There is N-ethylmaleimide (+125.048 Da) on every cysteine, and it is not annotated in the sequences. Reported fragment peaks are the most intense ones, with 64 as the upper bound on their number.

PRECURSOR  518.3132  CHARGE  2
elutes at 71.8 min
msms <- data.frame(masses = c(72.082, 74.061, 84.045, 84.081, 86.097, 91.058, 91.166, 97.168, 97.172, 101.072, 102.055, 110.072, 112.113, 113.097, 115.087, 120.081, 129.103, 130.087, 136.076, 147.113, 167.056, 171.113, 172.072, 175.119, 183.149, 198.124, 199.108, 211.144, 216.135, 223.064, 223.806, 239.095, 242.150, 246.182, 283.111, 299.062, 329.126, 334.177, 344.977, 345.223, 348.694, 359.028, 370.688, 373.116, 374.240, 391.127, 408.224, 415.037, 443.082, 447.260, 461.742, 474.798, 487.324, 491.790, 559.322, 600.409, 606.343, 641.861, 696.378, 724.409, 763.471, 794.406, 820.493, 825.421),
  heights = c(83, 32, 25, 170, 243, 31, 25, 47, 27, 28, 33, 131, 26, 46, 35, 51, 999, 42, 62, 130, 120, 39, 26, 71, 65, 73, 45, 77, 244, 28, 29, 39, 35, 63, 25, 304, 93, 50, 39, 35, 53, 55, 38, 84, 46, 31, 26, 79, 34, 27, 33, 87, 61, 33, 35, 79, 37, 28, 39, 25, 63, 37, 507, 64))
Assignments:
m/z 129.103: y1-18
m/z 820.493: y7
m/z 216.135: b2
m/z 86.097: immonium L/I
m/z 84.081: immonium K-17
m/z 147.113: y1
m/z 474.798: y8(2+)
m/z 72.082: immonium V
m/z 600.409: y5
m/z 198.124: b2-18
m/z 763.471: y6
m/z 246.182: y2
m/z 136.076: immonium Y
m/z 487.324: y4
m/z 334.177: int. GYI
m/z 374.240: y3
m/z 199.108: b2-17
m/z 130.087: y1-17
m/z 101.072: immonium Q
m/z 447.260: int. GYII
m/z 84.045: immonium Q-17
Candidate: SKGYIIQVK
Chance of being right: 0.99
Modified residues: none; Calculated monoisotopic mass: 1034.6124 Da; Mass error: -0.6 ppm; Matched intensity: 58%; Backbone bonds with an ion: 8 of 8; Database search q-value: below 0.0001; Neutral mass: 1034.612 Da; Order not shown by the fragments: none

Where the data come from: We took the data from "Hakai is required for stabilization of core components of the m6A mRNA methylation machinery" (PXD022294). The analysed material came from Drosophila melanogaster. Sample conditions: strain: S2R+; material: cells; genotype: control knockdown (lacZ dsRNA). For digestion, trypsin was used. MS2 spectra: HCD, acquired on Q Exactive Plus.